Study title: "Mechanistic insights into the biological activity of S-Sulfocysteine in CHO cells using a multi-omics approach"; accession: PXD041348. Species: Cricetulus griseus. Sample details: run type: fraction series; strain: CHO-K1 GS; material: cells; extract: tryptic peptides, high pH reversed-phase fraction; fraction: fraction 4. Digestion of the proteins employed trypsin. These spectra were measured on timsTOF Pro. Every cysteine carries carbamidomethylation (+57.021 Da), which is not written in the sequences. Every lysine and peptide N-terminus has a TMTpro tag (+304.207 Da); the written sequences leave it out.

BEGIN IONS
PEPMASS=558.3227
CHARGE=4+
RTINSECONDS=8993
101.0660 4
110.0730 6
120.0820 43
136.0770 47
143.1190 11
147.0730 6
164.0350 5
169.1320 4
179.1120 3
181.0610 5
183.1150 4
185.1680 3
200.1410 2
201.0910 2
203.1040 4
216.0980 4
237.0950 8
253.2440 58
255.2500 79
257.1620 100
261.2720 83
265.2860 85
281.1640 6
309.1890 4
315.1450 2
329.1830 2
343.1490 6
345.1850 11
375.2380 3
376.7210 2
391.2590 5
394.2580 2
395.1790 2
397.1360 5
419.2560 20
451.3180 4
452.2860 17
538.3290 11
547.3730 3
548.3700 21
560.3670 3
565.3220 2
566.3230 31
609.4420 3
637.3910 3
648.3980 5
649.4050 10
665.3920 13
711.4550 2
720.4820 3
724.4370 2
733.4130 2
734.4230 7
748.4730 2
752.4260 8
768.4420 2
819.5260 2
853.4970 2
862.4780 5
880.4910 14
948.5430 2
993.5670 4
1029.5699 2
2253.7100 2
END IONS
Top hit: NFVSQIVAENLYPK
ID confidence: near certain
PTMs: only the fixed ones
Elemental formula: C91[13C]14H166N20[15N]4O28
Theoretical neutral mass: 2229.2654 Da
Precursor mass error: -1.7 ppm
Matched intensity: 28%
Source protein: Torsin (Tor1b, A0A8C2N1C1)
Residues: 113-126
Organism: Cricetulus griseus
Order taken from the database: V7-Y12
Annotation: 136.08 Y immonium | 120.08 F immonium | 566.32 b2 | 548.37 y2 | 419.26 b1 | 880.49 b5 | 665.39 b3 | 538.33 a2 | 752.43 b4 | 862.48 b5-H2O | 391.26 a1 | 451.32 y1 | 993.57 b6 | 637.39 a3 | 329.18 int(SQI)